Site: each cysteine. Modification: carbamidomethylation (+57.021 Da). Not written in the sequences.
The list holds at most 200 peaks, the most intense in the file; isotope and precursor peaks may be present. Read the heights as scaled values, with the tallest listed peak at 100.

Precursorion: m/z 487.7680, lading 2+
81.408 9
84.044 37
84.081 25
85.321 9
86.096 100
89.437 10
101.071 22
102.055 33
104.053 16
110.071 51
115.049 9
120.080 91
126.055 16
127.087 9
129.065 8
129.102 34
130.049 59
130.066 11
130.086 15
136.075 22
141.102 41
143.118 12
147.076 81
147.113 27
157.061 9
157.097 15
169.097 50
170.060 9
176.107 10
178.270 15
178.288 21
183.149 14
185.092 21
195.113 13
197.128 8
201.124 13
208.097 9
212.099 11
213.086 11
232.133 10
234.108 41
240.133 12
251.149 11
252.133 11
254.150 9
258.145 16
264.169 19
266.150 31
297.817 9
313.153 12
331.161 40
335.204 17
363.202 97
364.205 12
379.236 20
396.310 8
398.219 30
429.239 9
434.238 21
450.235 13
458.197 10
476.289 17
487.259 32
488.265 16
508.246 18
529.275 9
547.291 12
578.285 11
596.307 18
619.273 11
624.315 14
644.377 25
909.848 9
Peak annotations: 86.096 [immonium L/I], 363.202 [internal PPPA], 147.076 [y1], 130.049 [y1-NH3], 169.097 [b2], 234.108 [y2], 141.102 [a2], 331.161 [y3], 84.044 [immonium Q-NH3], 266.150 [internal PPA], 644.377 [b7], 101.071 [immonium Q], 379.236 [b4], 264.169 [b3-H2O], 596.307 [y6], 476.289 [b5], 450.235 [internal PPAPS], 364.205 [internal PPPA isotope], 313.153 [y3-H2O], 547.291 [internal PPPAPS], 129.065 [y1-H2O]
Candidate sequences:
* APLPPPAPSQ (confidence 95%)
Modifications: none; Calculated monoisotopic mass: 973.5233 Da; Precursor mass error: -1.9 ppm; Backbone bonds with an ion: 6 of 9; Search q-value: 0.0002; Observed mass: 973.521 Da; Cleavage: one end was not made by the enzyme; Residues the ladder does not order: A1-P2, L3-P4, P6-A7

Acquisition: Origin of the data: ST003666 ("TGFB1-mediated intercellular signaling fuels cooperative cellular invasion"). Material from Homo sapiens was analysed. The proteins were cleaved with trypsin. Fragmentation by HCD; spectra measured on Thermo Orbitrap Fusion Lumos Tribrid.